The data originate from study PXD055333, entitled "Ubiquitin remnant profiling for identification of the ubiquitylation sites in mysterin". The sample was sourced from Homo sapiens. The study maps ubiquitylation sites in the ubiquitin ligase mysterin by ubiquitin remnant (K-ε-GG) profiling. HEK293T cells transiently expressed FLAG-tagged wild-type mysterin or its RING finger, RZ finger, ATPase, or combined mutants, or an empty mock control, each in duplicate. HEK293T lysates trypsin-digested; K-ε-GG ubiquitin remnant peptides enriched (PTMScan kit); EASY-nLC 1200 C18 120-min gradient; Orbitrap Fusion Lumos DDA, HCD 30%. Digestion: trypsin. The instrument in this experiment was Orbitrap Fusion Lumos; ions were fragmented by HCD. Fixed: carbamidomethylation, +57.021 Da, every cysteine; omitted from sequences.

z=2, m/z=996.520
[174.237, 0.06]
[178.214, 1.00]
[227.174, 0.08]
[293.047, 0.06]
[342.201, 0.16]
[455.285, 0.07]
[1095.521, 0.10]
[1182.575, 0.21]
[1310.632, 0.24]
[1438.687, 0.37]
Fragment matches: y7 = 1095.52 | y8 = 1182.58 | y9 = 1310.63 | y10 = 1438.69 | b2 = 227.17 | b3 = 342.20 | b4 = 455.29
Peptide call: LLDLVQQSCNYK[GG]QLR, 0.99
Mods: a diglycine remnant of ubiquitin on K12 | Chemical formula: C85H142N26O27S | Calculated mass: 1991.0258 Da | Share of listed intensity explained: 53% | Backbone bonds with an ion: 7 of 14 | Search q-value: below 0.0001 | Taxon: Homo sapiens | Measured neutral mass: 1991.025 Da | Residues the ladder does not order: C9-R15